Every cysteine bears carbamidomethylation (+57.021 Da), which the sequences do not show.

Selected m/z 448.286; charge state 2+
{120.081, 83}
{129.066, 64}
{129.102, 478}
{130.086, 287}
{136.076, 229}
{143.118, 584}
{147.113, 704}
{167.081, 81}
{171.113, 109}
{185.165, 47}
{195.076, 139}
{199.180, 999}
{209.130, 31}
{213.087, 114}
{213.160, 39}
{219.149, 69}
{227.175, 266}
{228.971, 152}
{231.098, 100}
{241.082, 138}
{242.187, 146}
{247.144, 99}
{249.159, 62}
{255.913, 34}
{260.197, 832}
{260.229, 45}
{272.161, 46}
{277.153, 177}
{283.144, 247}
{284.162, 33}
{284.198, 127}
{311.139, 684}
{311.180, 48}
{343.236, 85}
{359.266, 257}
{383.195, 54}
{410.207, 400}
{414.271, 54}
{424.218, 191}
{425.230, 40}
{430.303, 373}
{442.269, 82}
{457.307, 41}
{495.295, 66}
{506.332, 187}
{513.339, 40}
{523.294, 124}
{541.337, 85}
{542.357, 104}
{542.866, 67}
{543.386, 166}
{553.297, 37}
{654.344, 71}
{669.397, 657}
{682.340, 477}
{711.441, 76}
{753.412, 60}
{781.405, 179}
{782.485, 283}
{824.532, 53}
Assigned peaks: y1 +K at 147.11, y2 +L at 260.20, y3 +V at 359.27, y4 +F at 506.33, y5 +Y at 669.40, y6 +L at 782.49, b2 +LL at 227.18, y1-H2O at 129.10, y1-NH3 at 130.09, y2-H2O at 242.19, a2 at 199.18, VL-CO internal at 185.17, VL internal at 213.16, FV-CO internal at 219.15, FV internal at 247.14, LY-CO internal at 249.16, LY internal at 277.15, YF-CO internal at 283.14, YF internal at 311.14, YFV internal at 410.21, LYFV internal at 523.29, imm. F at 120.08, imm. Y at 136.08
Shortlist:
1. LLYFVLK | 99%
PTMs: none
Elemental formula: C47H74N8O9
Intensity explained: 63%
Bond coverage: 6 of 6
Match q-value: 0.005
Precursor neutral mass: 894.557 Da

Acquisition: Conditions of this sample: organism: Metallosphaera javensis; material: whole cells; treatment: none (host monoculture). Protease: trypsin. For these measurements the instrument was Orbitrap Exploris 480 and fragmentation was done by HCD.